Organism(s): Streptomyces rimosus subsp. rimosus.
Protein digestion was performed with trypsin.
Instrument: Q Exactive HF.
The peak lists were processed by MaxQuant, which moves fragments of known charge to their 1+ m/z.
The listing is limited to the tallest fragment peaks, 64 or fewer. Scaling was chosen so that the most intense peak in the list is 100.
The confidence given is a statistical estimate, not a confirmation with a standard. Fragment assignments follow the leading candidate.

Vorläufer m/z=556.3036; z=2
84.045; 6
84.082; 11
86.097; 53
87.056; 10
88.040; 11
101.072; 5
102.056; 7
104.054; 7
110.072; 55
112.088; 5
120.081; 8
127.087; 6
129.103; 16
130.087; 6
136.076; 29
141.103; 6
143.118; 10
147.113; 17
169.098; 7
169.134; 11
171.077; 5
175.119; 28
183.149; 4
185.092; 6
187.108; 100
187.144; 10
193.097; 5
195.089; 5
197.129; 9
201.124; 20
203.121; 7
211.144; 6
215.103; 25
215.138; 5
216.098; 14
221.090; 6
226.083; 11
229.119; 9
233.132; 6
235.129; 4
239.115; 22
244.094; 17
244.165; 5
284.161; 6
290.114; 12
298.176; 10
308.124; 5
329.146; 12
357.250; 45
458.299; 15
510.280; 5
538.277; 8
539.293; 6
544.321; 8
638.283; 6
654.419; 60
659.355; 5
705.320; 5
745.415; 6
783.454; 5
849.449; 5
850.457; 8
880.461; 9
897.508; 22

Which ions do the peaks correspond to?
147.113 → y1
357.250 → y3
458.299 → y4
654.419 → y6
897.508 → y8
215.103 → b2
329.146 → b3
129.103 → y1-H2O
130.087 → y1-NH3
88.040 → a1
187.108 → a2
169.134 → int. PV-CO
183.149 → int. PL-CO
197.129 → int. PV
201.124 → int. VT
211.144 → int. PL
216.098 → int. NE-CO
226.083 → int. NE-H2O
244.094 → int. NE
298.176 → int. PVT
84.045 → immonium E-H2O
84.082 → immonium K-NH3
86.097 → immonium L/I
87.056 → immonium N
102.056 → immonium E

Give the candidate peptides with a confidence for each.
DVNEPVTPLK
Probability: 99%

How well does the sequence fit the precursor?
Expected m/z 556.3033; deviation +0.5 ppm.